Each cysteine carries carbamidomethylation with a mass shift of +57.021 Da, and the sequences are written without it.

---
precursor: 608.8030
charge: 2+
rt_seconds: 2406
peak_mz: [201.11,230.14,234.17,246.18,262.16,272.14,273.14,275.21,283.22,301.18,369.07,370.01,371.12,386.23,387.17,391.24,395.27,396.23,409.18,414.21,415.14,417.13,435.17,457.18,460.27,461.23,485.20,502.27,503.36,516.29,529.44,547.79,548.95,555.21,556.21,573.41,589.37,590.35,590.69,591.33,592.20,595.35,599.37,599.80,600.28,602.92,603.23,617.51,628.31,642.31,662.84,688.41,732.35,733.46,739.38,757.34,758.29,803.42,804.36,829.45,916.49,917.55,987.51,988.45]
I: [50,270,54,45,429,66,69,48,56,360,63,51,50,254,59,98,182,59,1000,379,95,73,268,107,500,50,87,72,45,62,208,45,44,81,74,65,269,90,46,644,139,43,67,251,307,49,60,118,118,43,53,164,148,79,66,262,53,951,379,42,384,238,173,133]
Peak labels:
234.17: y2+ +SK
460.27: y4+ +PE
589.37: y5+ +E
688.41: y6+ +V
803.42: y7+ +D
916.49: y8+ +I
987.51: y9+ +A
230.14: b3+ +TGA
301.18: b4+ +A
414.21: b5+ +I
529.44: b6+ +D
628.31: b7+ +V
757.34: b8+ +E
283.22: b4-H2O+
739.38: b8-H2O+
273.14: a4+
386.23: a5+
599.80: p-H2O++
415.14: b5+ iso1
461.23: y4+ iso1
590.35: y5+ iso1
758.29: b8+ iso1
804.36: y7+ iso1
917.55: y8+ iso1
988.45: y9+ iso1
Assignment: TGAAIDVEPESK
Match probability: 99%
Formula: C51H85N13O21; Monoisotopic mass: 1215.5983 Da; Explained intensity: 53%; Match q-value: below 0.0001; Measured neutral mass: 1215.591 Da; Stretches of unproven order: T1-A3, P9-E10, S11-K12

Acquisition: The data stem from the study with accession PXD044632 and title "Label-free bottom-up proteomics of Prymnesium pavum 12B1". Source organism: Prymnesium parvum. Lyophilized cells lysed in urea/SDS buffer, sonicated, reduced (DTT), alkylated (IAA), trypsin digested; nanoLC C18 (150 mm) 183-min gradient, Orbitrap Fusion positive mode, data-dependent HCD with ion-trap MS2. Sample details: strain: 12B1; material: lyophilized cell pellet; extract: tryptic peptides (urea/SDS lysate). Enzyme: trypsin. MS2 spectra: CID, acquired on Orbitrap Fusion. The fragment scans are low resolution (about ±0.5 m/z).